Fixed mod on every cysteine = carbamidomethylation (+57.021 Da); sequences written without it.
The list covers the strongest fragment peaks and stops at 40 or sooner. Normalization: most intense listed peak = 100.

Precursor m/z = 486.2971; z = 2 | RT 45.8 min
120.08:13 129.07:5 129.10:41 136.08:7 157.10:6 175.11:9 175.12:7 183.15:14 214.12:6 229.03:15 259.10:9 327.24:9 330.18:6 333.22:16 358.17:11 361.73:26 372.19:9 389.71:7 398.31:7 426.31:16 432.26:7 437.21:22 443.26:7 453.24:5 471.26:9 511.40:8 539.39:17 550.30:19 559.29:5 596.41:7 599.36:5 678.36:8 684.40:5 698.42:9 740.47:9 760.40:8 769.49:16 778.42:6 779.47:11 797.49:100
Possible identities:
1) KVVVLGSGGVG (99%)
Calculated mass: 970.5811 Da
Precursor mass error: -1.5 ppm
Explained intensity: 54%
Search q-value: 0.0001
Precursor neutral mass: 970.580 Da
Residues the ladder does not order: K1-V3, S7-G8, V10-G11
Peak labels:
y2: 175.11
b3: 327.24
b4: 426.31
b5: 539.39
b6: 596.41
b8: 740.47
b9: 797.49
y2-H2O: 157.10
y3-H2O: 214.12
y5-H2O: 358.17
b7-H2O++: 333.22
b8-H2O++: 361.73
b9-H2O: 779.47
a4: 398.31
a5: 511.40
a9: 769.49
internal-GSGG: 259.10
Likely interfering peptide: KAFRSSTIQDQQLFDR (4+), giving y3 437.21, y4 550.30, y5 678.36, b7 778.42

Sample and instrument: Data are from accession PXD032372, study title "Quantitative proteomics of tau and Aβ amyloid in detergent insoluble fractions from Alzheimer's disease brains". Organism: Homo sapiens. Sample conditions: material: frontal cortex; clinical group: Alzheimer's disease. Peptides were produced with Lys-N as the protease. Acquired on Orbitrap Eclipse with HCD.